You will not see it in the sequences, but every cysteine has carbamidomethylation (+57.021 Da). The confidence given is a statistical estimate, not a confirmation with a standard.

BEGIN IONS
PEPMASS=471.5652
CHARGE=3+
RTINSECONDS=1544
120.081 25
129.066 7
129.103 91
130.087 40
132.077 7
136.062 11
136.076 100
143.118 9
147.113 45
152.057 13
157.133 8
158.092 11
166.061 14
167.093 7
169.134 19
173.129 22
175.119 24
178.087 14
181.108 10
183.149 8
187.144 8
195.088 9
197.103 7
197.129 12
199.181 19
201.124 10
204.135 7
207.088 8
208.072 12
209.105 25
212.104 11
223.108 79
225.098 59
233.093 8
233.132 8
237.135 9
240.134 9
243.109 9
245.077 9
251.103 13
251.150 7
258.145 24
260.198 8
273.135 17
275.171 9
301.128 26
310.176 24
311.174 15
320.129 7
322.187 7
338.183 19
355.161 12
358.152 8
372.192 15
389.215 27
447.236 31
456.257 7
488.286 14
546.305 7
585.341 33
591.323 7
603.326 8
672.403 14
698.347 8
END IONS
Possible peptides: {"LSYSSNNTVHYK": "75%", "none of these": "25%"}
Matched peaks: 136.076: immonium Y, 129.103: y1-H2O+, 147.113: y1+, 130.087: y1-NH3+, 447.236: y3+, 310.176: y2+, 173.129: a2+, 338.183: int(TVH), 372.192: y6-H2O++, 201.124: b2+, 546.305: y4+

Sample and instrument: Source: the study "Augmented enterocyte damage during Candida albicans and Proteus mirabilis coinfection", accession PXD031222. Species in the dataset: Candida albicans and Proteus mirabilis HI4320. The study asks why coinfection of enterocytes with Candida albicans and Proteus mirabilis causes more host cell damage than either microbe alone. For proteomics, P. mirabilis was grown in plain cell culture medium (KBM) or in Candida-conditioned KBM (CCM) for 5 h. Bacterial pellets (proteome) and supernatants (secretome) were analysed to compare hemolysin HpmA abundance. Sample details: strain: HI4320; medium: KBM cell culture medium; treatment: none (unconditioned medium); time: 5 h. Enzyme used for proteolysis: trypsin. The instrument used was Q Exactive HF.